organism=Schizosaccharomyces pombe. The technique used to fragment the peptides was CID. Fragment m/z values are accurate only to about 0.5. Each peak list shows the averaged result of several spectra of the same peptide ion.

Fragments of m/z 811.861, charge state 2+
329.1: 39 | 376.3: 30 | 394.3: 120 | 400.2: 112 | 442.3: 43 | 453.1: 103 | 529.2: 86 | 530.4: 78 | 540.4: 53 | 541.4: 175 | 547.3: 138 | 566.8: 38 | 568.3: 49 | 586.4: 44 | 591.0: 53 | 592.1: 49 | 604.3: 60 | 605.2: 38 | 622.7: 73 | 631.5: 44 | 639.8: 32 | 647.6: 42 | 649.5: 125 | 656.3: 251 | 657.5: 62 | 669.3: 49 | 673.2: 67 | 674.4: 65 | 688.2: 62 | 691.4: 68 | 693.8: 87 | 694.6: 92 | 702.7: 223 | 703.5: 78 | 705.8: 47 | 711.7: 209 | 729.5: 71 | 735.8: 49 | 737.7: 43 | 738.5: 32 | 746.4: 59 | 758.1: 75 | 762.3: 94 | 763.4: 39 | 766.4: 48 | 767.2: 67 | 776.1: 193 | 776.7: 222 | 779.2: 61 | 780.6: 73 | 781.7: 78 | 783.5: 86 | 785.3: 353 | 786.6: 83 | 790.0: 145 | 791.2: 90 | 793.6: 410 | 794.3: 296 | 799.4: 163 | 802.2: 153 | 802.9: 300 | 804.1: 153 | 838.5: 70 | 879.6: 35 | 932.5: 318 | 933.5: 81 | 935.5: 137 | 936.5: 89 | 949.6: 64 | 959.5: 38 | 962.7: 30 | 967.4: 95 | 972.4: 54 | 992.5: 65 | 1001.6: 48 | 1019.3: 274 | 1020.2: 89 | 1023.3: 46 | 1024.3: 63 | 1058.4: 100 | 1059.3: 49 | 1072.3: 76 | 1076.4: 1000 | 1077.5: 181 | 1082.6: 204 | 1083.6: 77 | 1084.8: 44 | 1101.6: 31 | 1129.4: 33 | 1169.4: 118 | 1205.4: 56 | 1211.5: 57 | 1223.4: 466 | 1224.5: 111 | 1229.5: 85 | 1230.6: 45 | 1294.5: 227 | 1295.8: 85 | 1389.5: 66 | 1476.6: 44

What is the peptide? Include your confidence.
VTQAFGSFEDFC[+57.0215]SK
Confidence: very strong, 99%

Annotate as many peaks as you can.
{"y3+": 394.3, "y4+": 541.4, "y5+": 656.3, "y6+": 785.3, "y7+": 932.5, "y8+": 1019.3, "y9+": 1076.4, "y10+": 1223.4, "y11+": 1294.5, "y13++": 762.3, "b3+": 329.1, "b4+": 400.2, "b5+": 547.3, "b6+": 604.3, "b7+": 691.4, "b8+": 838.5, "b9+": 967.4, "b10+": 1082.6, "b11+": 1229.5, "b12+": 1389.5, "b13+": 1476.6, "y9-H2O+": 1058.4, "b5-H2O+": 529.2, "b6-H2O+": 586.4, "b7-H2O+": 673.2, "b9-H2O+": 949.6, "b11-H2O+": 1211.5, "parent-H2O++": 802.9, "y7+ 13C": 933.5, "y8+ 13C": 1020.2, "y9-H2O+ 13C": 1059.3, "y9+ 13C": 1077.5, "b10+ 13C": 1083.6, "y10+ 13C": 1224.5, "b11+ 13C": 1230.6}